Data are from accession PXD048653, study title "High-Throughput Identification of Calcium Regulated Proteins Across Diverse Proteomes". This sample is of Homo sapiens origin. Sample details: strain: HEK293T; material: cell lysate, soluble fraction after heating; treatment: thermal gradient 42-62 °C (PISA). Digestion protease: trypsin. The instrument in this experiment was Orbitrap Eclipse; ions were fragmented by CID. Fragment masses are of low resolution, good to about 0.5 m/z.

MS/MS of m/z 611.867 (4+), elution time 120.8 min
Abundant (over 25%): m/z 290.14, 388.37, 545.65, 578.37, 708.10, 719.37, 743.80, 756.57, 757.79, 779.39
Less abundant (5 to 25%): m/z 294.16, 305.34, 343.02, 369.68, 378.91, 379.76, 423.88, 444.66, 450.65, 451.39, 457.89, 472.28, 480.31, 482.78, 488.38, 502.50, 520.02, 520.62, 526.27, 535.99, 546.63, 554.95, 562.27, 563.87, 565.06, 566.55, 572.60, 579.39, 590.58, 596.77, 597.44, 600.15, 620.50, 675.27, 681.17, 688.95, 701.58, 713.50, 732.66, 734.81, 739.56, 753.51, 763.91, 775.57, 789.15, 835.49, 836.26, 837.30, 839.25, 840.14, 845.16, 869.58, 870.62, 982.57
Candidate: NDIK[+304.2071]LAAK[+304.2071]LIHTLDDR, near certain
Molecular formula: C96[13C]14H188N26[15N]4O31
Share of listed intensity explained: 46%
Backbone bonds with an ion: 8 of 15
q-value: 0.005
Species: Homo sapiens
Neutral mass: 2443.439 Da
Order not shown by the fragments: N1-I3, L5-A6, H11-D14, D15-R16
Interpreted peaks: y2+ = 290.14; b3+ = 343.02; y6++ = 378.91; b4++ = 388.37; b6++ = 480.31; b9+++ = 526.27; b10+++ = 563.87; y13+++ = 701.58; y9++ = 708.10; b14+++ = 719.37; y10++ = 743.80; y6+ = 756.57; b4+ = 775.57; y11++ or b9-H2O++ = 779.39; y12++ = 835.49; b10++ = 845.16; y7+ = 869.58; b5-H2O+ = 870.62; y8+ = 982.57